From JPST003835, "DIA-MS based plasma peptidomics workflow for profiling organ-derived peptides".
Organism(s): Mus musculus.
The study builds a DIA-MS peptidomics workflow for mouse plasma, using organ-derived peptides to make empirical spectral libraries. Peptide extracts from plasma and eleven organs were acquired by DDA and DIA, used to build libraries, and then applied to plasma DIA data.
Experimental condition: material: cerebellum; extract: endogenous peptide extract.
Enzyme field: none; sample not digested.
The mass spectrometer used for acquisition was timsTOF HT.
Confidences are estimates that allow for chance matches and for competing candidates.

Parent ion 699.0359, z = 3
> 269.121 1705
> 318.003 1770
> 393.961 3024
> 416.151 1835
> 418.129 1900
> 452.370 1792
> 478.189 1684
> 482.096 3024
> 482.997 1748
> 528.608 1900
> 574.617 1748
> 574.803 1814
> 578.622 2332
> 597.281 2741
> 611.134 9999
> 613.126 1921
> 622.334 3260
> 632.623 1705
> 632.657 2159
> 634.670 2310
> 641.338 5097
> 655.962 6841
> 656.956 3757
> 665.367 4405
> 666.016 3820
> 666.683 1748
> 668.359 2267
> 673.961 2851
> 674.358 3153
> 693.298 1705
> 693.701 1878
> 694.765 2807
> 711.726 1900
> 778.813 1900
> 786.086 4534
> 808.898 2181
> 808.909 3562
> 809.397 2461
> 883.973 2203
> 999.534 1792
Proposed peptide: VTEAFKRDTNSKKMNLGVG (60%); alternatively something unlisted (40%)
Precursor neutral mass: 2094.086 Da
Fragment ions:
y11^2	574.803
y18^3	666.016